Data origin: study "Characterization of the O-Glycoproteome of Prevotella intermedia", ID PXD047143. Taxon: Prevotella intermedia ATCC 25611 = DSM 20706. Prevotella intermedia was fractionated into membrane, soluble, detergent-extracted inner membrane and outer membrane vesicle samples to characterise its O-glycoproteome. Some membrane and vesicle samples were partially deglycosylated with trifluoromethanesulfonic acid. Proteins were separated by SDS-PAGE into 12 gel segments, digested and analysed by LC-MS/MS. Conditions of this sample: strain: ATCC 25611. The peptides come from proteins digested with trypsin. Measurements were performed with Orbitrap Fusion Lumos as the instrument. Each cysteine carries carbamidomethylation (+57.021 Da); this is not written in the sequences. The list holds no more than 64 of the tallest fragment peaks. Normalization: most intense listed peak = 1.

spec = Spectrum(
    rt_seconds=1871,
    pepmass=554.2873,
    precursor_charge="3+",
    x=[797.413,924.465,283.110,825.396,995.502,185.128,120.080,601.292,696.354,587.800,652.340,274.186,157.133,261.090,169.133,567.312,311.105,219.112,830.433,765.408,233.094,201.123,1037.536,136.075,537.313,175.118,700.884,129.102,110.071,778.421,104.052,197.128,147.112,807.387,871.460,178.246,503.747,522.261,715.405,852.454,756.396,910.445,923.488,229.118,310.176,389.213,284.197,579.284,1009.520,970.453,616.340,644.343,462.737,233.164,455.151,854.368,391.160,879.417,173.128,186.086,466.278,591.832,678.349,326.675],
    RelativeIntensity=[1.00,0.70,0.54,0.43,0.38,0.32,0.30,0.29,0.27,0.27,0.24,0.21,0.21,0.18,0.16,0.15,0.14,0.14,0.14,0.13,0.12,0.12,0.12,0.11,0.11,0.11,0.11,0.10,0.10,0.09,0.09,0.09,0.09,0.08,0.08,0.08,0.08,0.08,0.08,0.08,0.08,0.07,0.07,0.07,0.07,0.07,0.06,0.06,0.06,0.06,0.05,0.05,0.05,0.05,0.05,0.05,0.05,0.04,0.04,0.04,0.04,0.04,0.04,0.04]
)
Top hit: MELLHNASIDAYKR
Reliability: very high
Modified residues: none
Formula: C72H117N21O22S
Calculated monoisotopic mass: 1659.8403 Da
Explained intensity: 23%
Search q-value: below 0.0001
Measured neutral mass: 1659.840 Da
Peak labels:
587.800 y10++
652.340 y5
261.090 b2
765.408 y13++
233.094 a2
1037.536 y9
136.075 imm. Y
537.313 y4
175.118 y1
700.884 y12++
110.071 imm. H
104.052 imm. M
852.454 y7
756.396 y13-H2O++
923.488 y8
579.284 y10-NH3++
1009.520 b9
644.343 y11++
466.278 y3
326.675 y5++